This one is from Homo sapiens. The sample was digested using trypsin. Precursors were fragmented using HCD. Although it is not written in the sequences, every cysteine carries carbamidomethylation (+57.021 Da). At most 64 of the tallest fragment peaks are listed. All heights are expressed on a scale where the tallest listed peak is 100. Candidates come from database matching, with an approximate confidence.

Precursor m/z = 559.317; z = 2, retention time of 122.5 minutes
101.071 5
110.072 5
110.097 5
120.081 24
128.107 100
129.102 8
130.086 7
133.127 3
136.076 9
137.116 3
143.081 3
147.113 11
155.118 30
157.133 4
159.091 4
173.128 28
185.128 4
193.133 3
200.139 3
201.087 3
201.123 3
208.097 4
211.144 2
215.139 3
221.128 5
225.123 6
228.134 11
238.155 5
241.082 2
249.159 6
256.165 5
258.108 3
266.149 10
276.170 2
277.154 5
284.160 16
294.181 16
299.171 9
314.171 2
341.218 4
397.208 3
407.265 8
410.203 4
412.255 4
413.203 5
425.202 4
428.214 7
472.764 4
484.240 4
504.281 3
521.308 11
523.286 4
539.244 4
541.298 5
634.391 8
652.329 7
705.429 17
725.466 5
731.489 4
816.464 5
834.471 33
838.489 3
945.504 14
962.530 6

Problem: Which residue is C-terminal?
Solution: The residue is lysine (K).

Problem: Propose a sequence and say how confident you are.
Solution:
* [+42.0106]-LQEALNLFK: 0.99

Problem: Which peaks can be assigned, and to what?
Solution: 128.11 a1 | 834.47 y7 | 120.08 imm F | 705.43 y6 | 294.18 y2 | 284.16 b2 | 945.50 y8-NH3 | 147.11 y1 | 521.31 y4 | 228.13 internal LN | 266.15 b2-H2O | 299.17 internal ALN | 129.10 y1-H2O | 407.27 y3 | 634.39 y5 | 130.09 y1-NH3 | 428.21 internal EALN | 962.53 y8 | 101.07 imm Q | 816.46 y7-H2O | 256.17 a2 | 277.15 y2-NH3 | 413.20 b3 | 157.13 internal AL-CO | 185.13 internal AL | 472.76 y8-H2O 2+ | 484.24 b4 | 341.22 internal LNL | 412.26 internal ALNL | 200.14 internal LN-CO | 504.28 y4-NH3 | 258.11 internal QE | 201.09 internal EA | 276.17 y2-H2O | 314.17 internal EAL

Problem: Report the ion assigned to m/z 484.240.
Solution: Assignment for m/z 484.240: b4, i.e. the first 4 residues (LQEA), charge 1+.

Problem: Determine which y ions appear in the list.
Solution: y1, y2, y3, y4, y5, y6, y7 and y8.

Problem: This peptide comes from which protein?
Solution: Guanine nucleotide-binding protein G(s) subunit alpha isoforms short (GNAS, P63092), residues 266 to 274.